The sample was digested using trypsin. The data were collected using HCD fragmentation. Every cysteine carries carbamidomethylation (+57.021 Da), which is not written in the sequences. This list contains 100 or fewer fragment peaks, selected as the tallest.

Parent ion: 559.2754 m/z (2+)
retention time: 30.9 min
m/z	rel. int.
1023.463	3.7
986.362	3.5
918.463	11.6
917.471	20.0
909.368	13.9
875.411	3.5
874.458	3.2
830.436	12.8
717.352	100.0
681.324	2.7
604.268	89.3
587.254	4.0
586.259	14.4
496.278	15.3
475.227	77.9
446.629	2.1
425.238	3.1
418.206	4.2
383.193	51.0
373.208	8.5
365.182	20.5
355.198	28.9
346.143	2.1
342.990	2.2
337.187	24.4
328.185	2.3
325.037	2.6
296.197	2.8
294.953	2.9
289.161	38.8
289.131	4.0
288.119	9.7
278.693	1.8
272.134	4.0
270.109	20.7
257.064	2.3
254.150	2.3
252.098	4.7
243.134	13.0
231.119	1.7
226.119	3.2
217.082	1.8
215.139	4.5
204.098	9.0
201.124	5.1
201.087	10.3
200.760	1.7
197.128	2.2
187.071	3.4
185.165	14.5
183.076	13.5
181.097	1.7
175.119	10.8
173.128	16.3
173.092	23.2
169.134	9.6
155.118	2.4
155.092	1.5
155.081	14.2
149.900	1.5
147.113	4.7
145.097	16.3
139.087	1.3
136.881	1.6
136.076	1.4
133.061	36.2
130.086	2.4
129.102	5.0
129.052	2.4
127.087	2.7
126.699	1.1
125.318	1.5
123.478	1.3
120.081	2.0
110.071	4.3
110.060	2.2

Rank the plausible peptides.
Q(+0.98)ASILEGENR
Confidence: confident

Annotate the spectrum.
y_6 717.352; y_5 604.268; y_4 475.227; b_4-H2O 383.193; y_2 289.161; a_2 173.092; b_3-H2O 270.109; y_8 917.471; int(SI-CO) 173.128; b_5-H2O 496.278; y_5-H2O 586.259; b_2-H2O 183.076; int(LE) 243.134; y_7 830.436; y_1 175.119; b_2 201.087; b_3 288.119; int(SI) 201.124; int(LE-CO) 215.139; y_3 418.206; y_2-NH3 272.134; int(EG) 187.071

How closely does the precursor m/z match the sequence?
A theoretical m/z of 559.2778 puts the error at -4.4 ppm.

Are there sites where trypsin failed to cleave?
It has none.

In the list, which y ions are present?
y1, y2, y3, y4, y5, y6, y7 and y8.

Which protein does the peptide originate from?
Coiled-coil domain-containing protein 33 (CCDC33, Q8N5R6), residues 655 to 664.